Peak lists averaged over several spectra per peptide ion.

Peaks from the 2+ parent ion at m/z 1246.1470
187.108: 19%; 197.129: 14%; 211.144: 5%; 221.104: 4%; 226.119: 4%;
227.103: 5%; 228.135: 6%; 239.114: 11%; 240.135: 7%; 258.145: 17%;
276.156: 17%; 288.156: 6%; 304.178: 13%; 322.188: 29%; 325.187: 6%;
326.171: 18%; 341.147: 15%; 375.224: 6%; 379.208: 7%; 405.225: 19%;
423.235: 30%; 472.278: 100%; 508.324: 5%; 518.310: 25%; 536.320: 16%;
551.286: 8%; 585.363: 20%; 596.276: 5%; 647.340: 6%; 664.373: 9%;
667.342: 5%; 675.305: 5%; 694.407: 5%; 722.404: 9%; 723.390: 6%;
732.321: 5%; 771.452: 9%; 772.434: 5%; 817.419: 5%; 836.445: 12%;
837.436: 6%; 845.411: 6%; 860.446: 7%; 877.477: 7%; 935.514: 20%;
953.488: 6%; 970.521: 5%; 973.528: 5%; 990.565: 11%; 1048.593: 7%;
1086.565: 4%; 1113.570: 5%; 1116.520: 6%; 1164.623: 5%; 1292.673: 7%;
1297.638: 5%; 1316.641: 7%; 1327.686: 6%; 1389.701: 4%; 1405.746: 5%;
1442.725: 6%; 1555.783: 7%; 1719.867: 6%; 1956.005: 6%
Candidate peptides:
1. AIHTLWNVLDELDQ(deam)AWLPVEK (confidence 0.90)
2. AIHTLWN(deam)VLDELDQAWLPVEK (confidence 0.10)
Mods: deamidation on Q14; Molecular formula: C116H175N27O34; Backbone bonds with an ion: 14 of 20; Order not shown by the fragments: A1-H3, D10-E11, D13-A15, E20-K21
Peak labels for the leading candidate: 472.278 [y4]; 423.235 [b4]; 322.188 [b3]; 518.310 [b5-H2O]; 585.363 [y5]; 935.514 [b8]; 405.225 [b4-H2O]; 326.171 [int PVE]; 258.145 [y2-H2O]; 276.156 [y2]; 536.320 [b5]; 197.129 [int PV]; 304.178 [b3-H2O]; 836.445 [b7]; 239.114 [int HT]; 722.404 [b6]; 771.452 [y6]; 1048.593 [b9]; 1292.673 [b11]; 1956.005 [y16]; 375.224 [y3]; 837.436 [b7 M+1]; 694.407 [a6]; 508.324 [a5]; 211.144 [int LP]; 1405.746 [b12]; 221.104 [int HT-H2O]; 1086.565 [y9]

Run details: Sample: Escherichia coli. Precursors were fragmented using HCD.